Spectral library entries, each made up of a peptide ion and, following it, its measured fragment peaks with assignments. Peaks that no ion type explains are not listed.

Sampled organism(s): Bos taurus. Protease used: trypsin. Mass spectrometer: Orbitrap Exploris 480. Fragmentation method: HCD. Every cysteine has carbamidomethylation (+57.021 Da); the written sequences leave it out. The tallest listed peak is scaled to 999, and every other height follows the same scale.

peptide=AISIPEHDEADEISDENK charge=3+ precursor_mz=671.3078
110.07   195 = imm. H; 129.10   326 = y1-H2O+;
130.09   59 = y1-NH3+; 147.11   112 = y1+;
157.13   999 = a2+; 173.13   209 = int IS-CO;
183.15   64 = int IP-CO; 185.13   255 = b2+;
199.11   34 = int PE-CO; 201.12   58 = int IS;
211.14   67 = int IP; 227.10   74 = int PE;
244.09   24 = int EN; 244.13   59 = y2-NH3+;
245.08   33 = int DE; 253.09   60 = int HD;
254.15   148 = b3-H2O+; 261.16   137 = y2+;
272.16   117 = b3+; 332.11   23 = int SDE;
364.16   68 = int PEH; 367.23   32 = b4-H2O+;
372.19   52 = y3-H2O+; 390.20   64 = y3+;
479.19   80 = int PEHD; 505.23   55 = y4+;
592.26   212 = y5+; 608.23   67 = int PEHDE;
679.26   40 = int PEHDEA; 692.29   24 = y12-H2O++;
701.29   285 = y12++; 705.34   81 = y6+;
765.81   26 = y13++; 766.31   32 = y13++ isotope;
805.33   51 = y14-H2O++; 805.83   62 = y14-NH3++;
814.34   501 = y14++; 816.37   25 = y7-H2O+;
834.38   75 = y7+; 914.40   38 = y16++;
949.41   67 = y8+; 1020.45   78 = y9+;
1149.49   84 = y10+; 1264.52   144 = y11+;
1401.58   61 = y12+; 1627.67   45 = y14+
Estimated confidence: very strong, 99%

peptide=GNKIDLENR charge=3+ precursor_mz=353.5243
112.09   124 = imm. R-NH3; 155.04   93 = b2-NH3+;
158.09   168 = y1-NH3+; 172.07   89 = b2+;
175.12   694 = y1+; 201.12   185 = int ID-CO;
229.12   79 = int ID; 243.15   45 = int NK;
272.13   338 = y2-NH3+; 282.16   65 = b3-H2O+;
283.14   295 = b3-NH3+; 289.16   960 = y2+;
300.17   97 = b3+; 357.21   63 = int KID;
395.24   97 = b4-H2O+; 396.22   149 = b4-NH3+;
400.19   544 = y3-H2O+; 413.25   141 = b4+;
418.20   999 = y3+; 444.25   54 = y7++;
471.26   68 = int NKID; 510.27   44 = b5-H2O+;
511.25   310 = b5-NH3+; 528.28   378 = b5+;
531.29   393 = y4+; 624.33   42 = b6-NH3+;
628.30   84 = y5-H2O+; 646.31   432 = y5+;
741.39   65 = y6-H2O+; 759.40   193 = y6+
Estimated confidence: very strong, 99%